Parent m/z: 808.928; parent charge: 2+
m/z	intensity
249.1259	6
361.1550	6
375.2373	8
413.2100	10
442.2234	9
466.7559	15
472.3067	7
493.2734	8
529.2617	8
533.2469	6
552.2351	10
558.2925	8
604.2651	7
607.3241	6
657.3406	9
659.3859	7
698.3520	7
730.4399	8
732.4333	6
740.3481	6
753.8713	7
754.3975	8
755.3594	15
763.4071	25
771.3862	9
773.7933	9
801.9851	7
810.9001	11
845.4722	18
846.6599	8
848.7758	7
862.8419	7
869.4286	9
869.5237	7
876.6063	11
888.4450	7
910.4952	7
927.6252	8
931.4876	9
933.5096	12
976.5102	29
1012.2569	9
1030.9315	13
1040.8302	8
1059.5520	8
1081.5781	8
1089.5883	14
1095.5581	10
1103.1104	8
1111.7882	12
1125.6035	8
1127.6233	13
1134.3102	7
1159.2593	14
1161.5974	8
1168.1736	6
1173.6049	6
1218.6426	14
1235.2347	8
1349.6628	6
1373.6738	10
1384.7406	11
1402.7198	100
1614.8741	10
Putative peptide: ITPSELMDEIISIR
Confidence: near certain, 99%
Other contenders: nothing close
Mods: none
Elemental formula: C70H121N17O24S
Bond coverage: 7 of 13
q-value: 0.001
Source protein: Myoferlin (Myof, Q69ZN7)
Residues: 251-264
Species: Mus musculus
Observed mass: 1615.841 Da
Termini: one end was not made by the enzyme
Residues whose order the peaks leave open: I1-T2, P3-S4, E9-I11, S12-R14
Fragment ions: 375.2373: y3, 730.4399: y6, 845.4722: y7, 976.5102: y8, 1089.5883: y9, 1218.6426: y10, 1402.7198: y12, 1384.7406: y12-H2O

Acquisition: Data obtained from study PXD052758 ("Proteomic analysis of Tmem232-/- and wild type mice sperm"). The sample was sourced from Mus musculus. Sample details: material: sperm from caudal epididymis; time: 8 weeks old; multiplexed genotypes: Tmem232 knockout and wild type. Cleaved with trypsin. For these measurements the instrument was timsTOF Pro. Charge deconvolution was applied to those fragments whose charge was readable.